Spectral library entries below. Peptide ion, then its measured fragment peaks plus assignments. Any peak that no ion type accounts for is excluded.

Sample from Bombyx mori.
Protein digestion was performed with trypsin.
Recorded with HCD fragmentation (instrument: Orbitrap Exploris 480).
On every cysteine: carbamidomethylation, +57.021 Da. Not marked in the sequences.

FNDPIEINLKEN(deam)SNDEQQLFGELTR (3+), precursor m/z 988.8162
211.145 (243) <PI internal>
213.088 (102) <DP internal>
228.135 (162) <IN internal>
230.078 (146) <ND internal>
234.124 (102) <a2>
245.094 (211) <b2-NH3>
262.119 (514) <b2>
276.168 (164) <y2>
326.172 (128) <DPI internal>
340.188 (450) <PIE internal>
357.177 (125) <EIN internal>
360.120 (247) <b3-NH3>
377.147 (636) <b3>
389.253 (270) <y3>
453.275 (125) <PIEI internal>
455.215 (199) <DPIE internal>
457.173 (145) <b4-NH3>
474.197 (92) <b4>
518.297 (89) <y4>
567.317 (92) <PIEIN internal>
575.317 (734) <y5>
587.286 (98) <b5>
716.326 (124) <b6>
722.386 (999) <y6>
829.426 (97) <b7>
835.471 (702) <y7>
946.512 (117) <y8-NH3>
954.959 (173) <y16 2+>
963.533 (439) <y8>
1011.497 (94) <y17 2+>
1060.013 (85) <y18-NH3 2+>
1068.534 (193) <y18 2+>
1074.577 (86) <y9-NH3>
1091.593 (261) <y9>
1125.065 (209) <y19 2+>
1180.573 (87) <y20-H2O 2+>
1181.070 (140) <y20-NH3 2+>
1189.583 (234) <y20 2+>
1220.635 (242) <y10>
1294.657 (389) <y22 2+>
1335.654 (128) <y11>
1352.176 (115) <y23 2+>
1449.700 (134) <y12>
1536.738 (414) <y13>
1651.767 (380) <y14>
1763.791 (108) <y15-NH3>
1780.817 (339) <y15>
1908.910 (142) <y16>
Certainty: 98%

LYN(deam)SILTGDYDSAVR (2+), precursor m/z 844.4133
175.072 (54) <N(deam)S-CO internal>
175.119 (128) <y1>
199.180 (31) <IL-CO internal>
203.066 (40) <N(deam)S internal>
227.176 (47) <IL internal>
249.161 (615) <a2>
277.156 (178) <b2>
279.098 (31) <YN(deam) internal>
298.141 (228) <N(deam)SI-H2O internal>
316.152 (144) <N(deam)SI internal>
328.223 (23) <ILT internal>
348.118 (46) <YN(deam)S-H2O internal>
366.131 (78) <YN(deam)S internal>
392.184 (23) <b3>
429.234 (87) <N(deam)SIL internal>
432.258 (337) <y4>
451.222 (48) <a4>
461.202 (120) <b4-H2O>
479.214 (94) <b4>
539.762 (39) <y10-H2O 2+>
547.284 (109) <y5>
548.773 (23) <y10 2+>
564.305 (79) <a5>
574.290 (47) <b5-H2O>
592.301 (32) <b5>
639.822 (25) <y12-H2O 2+>
710.349 (291) <y6>
787.870 (45) <y14 2+>
825.377 (93) <y7>
882.395 (637) <y8>
965.431 (46) <y9-H2O>
983.445 (999) <y9>
1078.520 (51) <y10-H2O>
1096.530 (941) <y10>
1191.617 (27) <y11-H2O>
1209.609 (386) <y11>
1296.644 (189) <y12>
1393.654 (36) <y13-H2O>
1394.633 (31) <y13-NH3>
1411.674 (658) <y13>
1574.731 (29) <y14>
Certainty: 99%